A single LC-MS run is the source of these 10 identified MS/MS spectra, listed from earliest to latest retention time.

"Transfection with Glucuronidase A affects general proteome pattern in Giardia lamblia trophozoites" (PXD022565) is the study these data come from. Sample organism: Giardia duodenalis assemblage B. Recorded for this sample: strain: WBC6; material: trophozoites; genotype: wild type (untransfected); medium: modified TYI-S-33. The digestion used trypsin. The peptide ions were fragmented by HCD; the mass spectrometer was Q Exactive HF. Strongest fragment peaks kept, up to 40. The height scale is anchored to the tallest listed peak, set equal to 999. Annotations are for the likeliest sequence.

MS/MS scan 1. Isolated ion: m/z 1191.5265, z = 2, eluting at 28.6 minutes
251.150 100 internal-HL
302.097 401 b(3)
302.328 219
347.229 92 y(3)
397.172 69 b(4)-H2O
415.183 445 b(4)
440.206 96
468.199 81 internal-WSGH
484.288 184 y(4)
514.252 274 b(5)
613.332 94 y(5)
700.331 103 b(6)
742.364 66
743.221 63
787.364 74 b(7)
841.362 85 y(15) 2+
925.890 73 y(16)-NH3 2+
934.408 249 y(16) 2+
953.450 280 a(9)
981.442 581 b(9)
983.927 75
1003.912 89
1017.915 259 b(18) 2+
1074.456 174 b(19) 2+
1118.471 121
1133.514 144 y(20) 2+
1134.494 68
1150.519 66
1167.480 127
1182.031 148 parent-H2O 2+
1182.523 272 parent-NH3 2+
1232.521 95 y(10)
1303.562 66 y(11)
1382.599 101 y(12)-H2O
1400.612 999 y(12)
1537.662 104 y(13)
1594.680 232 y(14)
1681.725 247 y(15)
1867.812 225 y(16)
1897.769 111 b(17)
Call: DGELVWSGHPASNEC[Carbamidomethyl]EEHLSK as its M+1 isotope
Confidence: 99%
Modifications: carbamidomethylation on C15
Neutral mass: 2381.038 Da (M+1 peak)
Residues the ladder does not order: G2-E3, S12-E16, S20-K21

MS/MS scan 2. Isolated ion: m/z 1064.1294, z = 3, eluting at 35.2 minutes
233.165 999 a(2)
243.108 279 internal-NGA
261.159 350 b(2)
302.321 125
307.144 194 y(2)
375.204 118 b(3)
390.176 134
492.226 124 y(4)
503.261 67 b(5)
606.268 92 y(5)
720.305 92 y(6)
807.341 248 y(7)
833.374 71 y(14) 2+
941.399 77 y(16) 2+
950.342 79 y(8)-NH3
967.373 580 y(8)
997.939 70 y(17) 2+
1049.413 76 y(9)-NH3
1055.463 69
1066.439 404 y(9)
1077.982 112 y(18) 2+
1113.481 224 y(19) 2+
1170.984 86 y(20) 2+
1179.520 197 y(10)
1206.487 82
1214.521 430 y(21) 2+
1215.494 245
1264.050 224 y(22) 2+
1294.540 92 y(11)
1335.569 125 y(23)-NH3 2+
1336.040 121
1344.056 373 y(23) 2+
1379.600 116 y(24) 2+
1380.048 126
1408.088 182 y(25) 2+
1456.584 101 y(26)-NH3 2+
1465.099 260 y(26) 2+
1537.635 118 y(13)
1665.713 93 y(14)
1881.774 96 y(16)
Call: FINGAC[Carbamidomethyl]VSDAC[Carbamidomethyl]ITDKENDIVC[Carbamidomethyl]SNNGQC[Carbamidomethyl]K as its M+1 isotope
Confidence: 99%
Modifications: carbamidomethylation on C6, carbamidomethylation on C11, carbamidomethylation on C21 and carbamidomethylation on C27
Neutral mass: 3189.366 Da (M+1 peak)
Residues the ladder does not order: F1-I2, T13-D14, E16-N17, G25-Q26, C27-K28

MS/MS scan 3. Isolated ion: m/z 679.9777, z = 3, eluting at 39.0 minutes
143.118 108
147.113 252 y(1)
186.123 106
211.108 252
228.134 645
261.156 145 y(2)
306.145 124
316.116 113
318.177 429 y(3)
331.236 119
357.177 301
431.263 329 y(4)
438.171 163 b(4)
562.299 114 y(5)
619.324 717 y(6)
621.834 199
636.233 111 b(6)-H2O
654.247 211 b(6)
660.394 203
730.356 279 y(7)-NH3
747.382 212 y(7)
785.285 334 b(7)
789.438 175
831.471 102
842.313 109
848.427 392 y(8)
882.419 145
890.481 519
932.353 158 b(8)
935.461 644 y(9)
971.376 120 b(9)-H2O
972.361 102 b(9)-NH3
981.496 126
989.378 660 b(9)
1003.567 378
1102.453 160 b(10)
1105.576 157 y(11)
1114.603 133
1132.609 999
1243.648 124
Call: GNHESEMFGLSTQGMLGNK as its M+1 isotope
Confidence: 99%
Modifications: none
Protein: Serine/threonine protein phosphatase 7 (QR46_2519, A0A132NUX6)
Neutral mass: 2036.911 Da (M+1 peak)
Residues the ladder does not order: G1-E4, S5-E6

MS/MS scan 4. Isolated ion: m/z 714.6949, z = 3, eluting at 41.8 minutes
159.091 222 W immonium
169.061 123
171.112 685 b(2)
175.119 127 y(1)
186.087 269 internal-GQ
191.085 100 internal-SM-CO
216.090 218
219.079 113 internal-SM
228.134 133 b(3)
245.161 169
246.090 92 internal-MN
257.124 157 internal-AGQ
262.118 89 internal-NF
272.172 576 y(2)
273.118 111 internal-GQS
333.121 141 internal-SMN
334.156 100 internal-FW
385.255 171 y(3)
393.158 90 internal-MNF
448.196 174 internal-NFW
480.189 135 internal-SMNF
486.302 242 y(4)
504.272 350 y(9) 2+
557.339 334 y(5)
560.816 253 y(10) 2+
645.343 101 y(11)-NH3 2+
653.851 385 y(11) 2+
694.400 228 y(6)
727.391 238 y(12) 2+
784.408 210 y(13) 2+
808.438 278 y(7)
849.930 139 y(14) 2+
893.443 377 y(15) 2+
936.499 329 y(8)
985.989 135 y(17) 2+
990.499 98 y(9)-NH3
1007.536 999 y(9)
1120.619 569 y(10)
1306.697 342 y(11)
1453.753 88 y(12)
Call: VAGQSMNFWIAQNHATLPR as its M+1 isotope
Confidence: 99%
Modifications: none
Protein: Glutamate synthase [nadph] small chain (QR46_2751, A0A132NT26)
Neutral mass: 2141.063 Da (M+1 peak)
Residues the ladder does not order: V1-A2

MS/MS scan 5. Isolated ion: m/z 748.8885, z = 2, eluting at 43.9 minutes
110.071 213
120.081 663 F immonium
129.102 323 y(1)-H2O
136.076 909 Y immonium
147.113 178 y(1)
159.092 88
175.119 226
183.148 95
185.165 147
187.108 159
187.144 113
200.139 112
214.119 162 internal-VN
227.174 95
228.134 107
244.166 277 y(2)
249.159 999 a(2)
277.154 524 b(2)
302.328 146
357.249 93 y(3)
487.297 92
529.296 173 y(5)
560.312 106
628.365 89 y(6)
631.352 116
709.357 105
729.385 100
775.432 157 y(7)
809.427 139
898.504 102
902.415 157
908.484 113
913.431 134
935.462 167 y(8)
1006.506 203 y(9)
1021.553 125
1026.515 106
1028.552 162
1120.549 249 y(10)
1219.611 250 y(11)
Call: YIVNAC[Carbamidomethyl]FVGDLPK as its M+1 isotope
Confidence: 99%
Modifications: carbamidomethylation on C6
Neutral mass: 1495.762 Da (M+1 peak)
Residues the ladder does not order: Y1-I2, G9-D10

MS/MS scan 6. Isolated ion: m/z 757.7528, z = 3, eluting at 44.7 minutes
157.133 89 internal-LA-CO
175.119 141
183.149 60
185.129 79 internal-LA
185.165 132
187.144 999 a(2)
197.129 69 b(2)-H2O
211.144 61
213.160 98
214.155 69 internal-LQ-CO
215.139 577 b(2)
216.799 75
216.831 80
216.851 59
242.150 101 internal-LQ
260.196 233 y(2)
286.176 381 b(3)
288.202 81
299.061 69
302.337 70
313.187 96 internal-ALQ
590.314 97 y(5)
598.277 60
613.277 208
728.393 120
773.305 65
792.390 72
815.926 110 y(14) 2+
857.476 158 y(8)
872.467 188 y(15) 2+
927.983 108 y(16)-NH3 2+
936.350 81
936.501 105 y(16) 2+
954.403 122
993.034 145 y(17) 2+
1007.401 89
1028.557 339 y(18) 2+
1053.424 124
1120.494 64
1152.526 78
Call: TLALQLEEYRPVPAVSQDLK as its M+1 isotope
Confidence: 90%
Modifications: none
Neutral mass: 2270.237 Da (M+1 peak)
Residues the ladder does not order: T1-L2, E7-V12, P13-V15, S16-D18, L19-K20

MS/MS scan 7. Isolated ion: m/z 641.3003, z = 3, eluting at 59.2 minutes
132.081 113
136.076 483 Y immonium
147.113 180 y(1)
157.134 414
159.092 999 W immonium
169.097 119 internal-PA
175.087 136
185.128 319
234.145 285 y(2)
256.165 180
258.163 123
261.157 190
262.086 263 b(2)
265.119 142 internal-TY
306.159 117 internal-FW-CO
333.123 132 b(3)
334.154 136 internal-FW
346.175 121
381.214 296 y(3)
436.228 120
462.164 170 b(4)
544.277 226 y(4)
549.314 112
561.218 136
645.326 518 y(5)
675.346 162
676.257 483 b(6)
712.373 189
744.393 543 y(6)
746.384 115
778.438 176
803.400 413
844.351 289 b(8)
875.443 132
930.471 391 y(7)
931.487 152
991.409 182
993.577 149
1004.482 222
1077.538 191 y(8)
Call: TC[Carbamidomethyl]AEVDPAFWVTYFSK as its M+1 isotope
Confidence: 99%
Modifications: carbamidomethylation on C2
Neutral mass: 1920.879 Da (M+1 peak)
Residues the ladder does not order: T1-C2, V5-D6, P7-A8

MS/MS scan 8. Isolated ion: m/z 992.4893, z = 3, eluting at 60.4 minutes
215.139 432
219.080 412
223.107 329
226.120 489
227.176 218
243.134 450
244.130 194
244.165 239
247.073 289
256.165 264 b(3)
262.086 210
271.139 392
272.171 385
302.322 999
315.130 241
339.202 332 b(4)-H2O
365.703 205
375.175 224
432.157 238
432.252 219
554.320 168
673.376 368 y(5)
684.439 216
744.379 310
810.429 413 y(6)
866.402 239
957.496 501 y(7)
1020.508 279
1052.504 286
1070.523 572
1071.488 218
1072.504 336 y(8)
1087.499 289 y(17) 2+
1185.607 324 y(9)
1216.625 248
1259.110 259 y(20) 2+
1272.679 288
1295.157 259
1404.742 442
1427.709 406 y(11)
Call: AALTTTELAFDSYYELLDFHHYVVR as its M+1 isotope
Confidence: 90%
Modifications: none
Neutral mass: 2974.446 Da (M+1 peak)
Residues the ladder does not order: A1-L3, T6-L8, A9-Y14, E15-L16, H21-R25

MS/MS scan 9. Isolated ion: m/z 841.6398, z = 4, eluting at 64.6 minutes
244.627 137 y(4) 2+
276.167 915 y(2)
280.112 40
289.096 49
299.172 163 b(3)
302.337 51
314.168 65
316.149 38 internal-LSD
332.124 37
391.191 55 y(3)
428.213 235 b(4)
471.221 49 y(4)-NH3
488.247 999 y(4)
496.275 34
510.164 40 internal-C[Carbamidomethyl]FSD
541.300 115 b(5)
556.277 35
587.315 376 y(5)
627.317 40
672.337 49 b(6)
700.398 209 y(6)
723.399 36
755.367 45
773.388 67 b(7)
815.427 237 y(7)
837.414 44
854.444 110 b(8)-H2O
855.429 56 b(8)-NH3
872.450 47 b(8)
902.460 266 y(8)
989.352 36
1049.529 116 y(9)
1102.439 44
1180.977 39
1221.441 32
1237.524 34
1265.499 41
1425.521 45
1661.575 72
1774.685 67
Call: NLAEIMTVLSDNSEH[Oxidation]FGDYC[Carbamidomethyl]FSDLVPDTR as its M+2 isotope
Confidence: 90%
Modifications: oxidation on H15 and carbamidomethylation on C20
Protein: Gamma giardin (QR46_3560, A0A132NQX6)
Neutral mass: 3362.530 Da (M+2 peak)
Residues the ladder does not order: N1-A3, L9-C20, T28-R29

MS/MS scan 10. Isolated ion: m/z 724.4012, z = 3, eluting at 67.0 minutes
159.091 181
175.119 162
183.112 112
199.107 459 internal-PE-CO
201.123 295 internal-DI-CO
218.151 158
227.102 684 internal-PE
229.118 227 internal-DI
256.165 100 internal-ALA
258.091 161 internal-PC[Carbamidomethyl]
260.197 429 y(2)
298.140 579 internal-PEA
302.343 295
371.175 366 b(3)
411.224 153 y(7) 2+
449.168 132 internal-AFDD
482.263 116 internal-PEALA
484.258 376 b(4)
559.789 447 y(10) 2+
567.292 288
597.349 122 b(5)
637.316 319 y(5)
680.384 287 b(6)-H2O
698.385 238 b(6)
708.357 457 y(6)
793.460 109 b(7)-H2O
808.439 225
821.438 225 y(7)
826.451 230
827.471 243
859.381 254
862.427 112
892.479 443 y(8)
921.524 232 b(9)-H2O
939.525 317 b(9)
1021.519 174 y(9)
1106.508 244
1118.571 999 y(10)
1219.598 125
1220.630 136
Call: LPC[Carbamidomethyl]LLTIAGIPEALAFDDIK as its M+1 isotope
Confidence: 99%
Modifications: carbamidomethylation on C3
Neutral mass: 2170.182 Da (M+1 peak)
Residues the ladder does not order: L1-C3, I7-G9, F16-D18, I19-K20